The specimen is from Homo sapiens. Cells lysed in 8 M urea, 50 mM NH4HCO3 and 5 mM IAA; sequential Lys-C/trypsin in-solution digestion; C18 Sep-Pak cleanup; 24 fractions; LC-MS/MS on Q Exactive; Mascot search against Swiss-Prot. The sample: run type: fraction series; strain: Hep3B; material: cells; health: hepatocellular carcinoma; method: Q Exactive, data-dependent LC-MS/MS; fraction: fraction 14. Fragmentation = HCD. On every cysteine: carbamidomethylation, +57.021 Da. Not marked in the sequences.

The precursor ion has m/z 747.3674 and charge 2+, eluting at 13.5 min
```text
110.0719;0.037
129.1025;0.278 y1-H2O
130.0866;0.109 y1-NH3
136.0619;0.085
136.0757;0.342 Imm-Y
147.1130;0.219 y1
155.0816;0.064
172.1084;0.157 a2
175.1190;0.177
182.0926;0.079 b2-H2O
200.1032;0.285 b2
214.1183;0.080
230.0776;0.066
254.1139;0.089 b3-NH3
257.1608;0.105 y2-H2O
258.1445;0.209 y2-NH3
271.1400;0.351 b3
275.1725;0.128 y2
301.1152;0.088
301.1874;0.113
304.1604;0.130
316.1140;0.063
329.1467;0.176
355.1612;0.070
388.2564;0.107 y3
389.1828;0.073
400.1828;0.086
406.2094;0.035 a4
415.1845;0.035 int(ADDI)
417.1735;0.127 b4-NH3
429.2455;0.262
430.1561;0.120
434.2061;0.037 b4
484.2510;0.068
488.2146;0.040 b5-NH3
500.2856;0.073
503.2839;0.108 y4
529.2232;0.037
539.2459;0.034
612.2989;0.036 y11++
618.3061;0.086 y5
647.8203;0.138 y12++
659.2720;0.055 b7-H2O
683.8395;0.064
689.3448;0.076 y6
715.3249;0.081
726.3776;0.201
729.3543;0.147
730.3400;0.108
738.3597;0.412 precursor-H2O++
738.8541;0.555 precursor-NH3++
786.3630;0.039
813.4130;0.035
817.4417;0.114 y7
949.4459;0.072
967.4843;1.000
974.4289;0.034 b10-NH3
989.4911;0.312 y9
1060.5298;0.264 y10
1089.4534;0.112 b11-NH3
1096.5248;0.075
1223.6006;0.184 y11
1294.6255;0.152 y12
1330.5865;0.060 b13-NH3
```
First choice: QAAYAGDKADDIQK [99%]
Modifications: none
Molecular formula: C63H100N18O24
Precursor error: +3.0 ppm
Intensity explained: 59%
Cleavages seen: 11 of 13
Protein's organism: Homo sapiens
Neutral mass: 1492.720 Da
Order not fixed by the main ion series: Q1-A2, G6-D7